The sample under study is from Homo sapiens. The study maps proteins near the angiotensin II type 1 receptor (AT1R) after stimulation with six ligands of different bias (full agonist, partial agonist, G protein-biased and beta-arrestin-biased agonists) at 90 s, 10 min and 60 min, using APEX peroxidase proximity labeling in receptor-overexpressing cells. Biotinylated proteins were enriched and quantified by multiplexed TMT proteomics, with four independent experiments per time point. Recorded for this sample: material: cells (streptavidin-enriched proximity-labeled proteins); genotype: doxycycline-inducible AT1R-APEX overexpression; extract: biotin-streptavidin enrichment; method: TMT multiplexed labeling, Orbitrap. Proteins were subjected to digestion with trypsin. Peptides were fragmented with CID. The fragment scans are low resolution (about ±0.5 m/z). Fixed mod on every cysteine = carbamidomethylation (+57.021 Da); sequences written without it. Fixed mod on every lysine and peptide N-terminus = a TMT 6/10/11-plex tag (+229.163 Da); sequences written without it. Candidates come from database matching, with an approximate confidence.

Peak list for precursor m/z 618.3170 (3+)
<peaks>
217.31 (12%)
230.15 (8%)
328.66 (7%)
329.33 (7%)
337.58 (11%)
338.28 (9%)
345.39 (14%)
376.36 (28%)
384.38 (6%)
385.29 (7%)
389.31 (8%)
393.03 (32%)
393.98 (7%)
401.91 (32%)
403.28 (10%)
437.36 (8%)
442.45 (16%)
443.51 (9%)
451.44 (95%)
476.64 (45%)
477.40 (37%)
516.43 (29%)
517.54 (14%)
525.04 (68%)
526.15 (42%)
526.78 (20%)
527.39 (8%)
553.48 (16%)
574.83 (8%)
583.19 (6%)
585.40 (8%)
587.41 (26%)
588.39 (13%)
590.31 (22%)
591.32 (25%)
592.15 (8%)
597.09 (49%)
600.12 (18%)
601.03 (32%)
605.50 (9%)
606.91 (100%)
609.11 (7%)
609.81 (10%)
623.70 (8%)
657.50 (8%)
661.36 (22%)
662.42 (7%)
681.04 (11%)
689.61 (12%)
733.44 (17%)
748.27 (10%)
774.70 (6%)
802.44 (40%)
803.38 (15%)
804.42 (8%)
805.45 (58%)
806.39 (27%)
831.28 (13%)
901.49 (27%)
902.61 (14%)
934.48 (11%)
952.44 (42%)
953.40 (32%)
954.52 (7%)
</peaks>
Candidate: ATANSQVM[Oxidation]GSANSTLR
ID confidence: 99%
Could also be: none close
Mods: oxidation on M8; Molecular formula: C71[13C]4H130N23[15N]O28S; Mass error: -1.1 ppm; Taxon: Homo sapiens; Precursor neutral mass: 1851.929 Da
Peak identities: b2-H2O = 384.38, y3 = 389.31, b6 2+ = 401.91, y8 2+ = 403.28, b7 2+ = 451.44, y9 2+ = 476.64, b8 2+ = 525.04, b9 2+ = 553.48, b4 = 587.41, b4 13C = 588.39, y5 = 590.31, b10 2+ = 597.09, y6 = 661.36, y6 13C = 662.42, b12 2+ = 689.61, y7 = 748.27, b6 = 802.44, b6 13C = 803.38, y8 = 805.45, y8 13C = 806.39, b7 = 901.49, b7 13C = 902.61, y9-H2O = 934.48, y9 = 952.44, y9 13C = 953.40